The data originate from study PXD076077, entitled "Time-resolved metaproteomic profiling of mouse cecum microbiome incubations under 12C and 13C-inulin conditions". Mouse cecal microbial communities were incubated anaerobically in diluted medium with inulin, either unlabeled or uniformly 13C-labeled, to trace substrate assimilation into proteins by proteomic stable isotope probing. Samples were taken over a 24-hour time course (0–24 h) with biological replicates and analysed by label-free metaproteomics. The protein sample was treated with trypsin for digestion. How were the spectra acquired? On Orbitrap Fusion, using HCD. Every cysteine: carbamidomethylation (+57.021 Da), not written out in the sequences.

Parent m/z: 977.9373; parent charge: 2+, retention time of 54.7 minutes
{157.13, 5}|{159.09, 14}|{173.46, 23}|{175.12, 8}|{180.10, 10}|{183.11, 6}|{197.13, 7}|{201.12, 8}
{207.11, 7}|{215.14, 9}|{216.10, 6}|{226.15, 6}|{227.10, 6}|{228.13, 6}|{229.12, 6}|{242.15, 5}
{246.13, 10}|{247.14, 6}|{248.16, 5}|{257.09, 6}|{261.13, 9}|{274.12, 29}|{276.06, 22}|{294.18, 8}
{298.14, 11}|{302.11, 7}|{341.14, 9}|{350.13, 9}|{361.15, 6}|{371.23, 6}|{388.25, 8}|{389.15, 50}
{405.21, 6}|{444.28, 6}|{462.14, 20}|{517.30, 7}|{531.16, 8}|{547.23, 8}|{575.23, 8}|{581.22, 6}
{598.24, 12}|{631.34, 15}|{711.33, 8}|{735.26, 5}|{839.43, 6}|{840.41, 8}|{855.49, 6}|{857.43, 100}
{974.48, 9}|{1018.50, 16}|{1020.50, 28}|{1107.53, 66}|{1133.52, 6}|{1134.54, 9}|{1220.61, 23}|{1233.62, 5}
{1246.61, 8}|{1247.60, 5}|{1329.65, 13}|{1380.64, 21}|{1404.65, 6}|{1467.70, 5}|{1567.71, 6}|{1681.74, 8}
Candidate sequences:
- LCDWCISYPENEQLK - high
Calculated monoisotopic mass: 1953.8601 Da; Cleavages seen: 10 of 14; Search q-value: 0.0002; Observed mass: 1953.860 Da; Residues whose order the peaks leave open: L1-C2, P9-E10, Q13-K15
What each peak is:
mz,ion
388.25,y3
517.30,y4
631.34,y5
857.43,y7
1020.50,y8
1107.53,y9
1220.61,y10
1380.64,y11
1681.74,y13
274.12,b2
389.15,b3
575.23,b4
735.26,b5
371.23,y3-NH3
839.43,y7-H2O
840.41,y7-NH3
246.13,a2
361.15,a3
547.23,a4
183.11,int(IS-H2O)
201.12,int(IS)
227.10,int(PE)
242.15,int(QL)
276.06,int(CD)
302.11,int(DW)
341.14,int(PEN)
462.14,int(CDW)
598.24,int(PENEQ)
711.33,int(PENEQL)
159.09,W immonium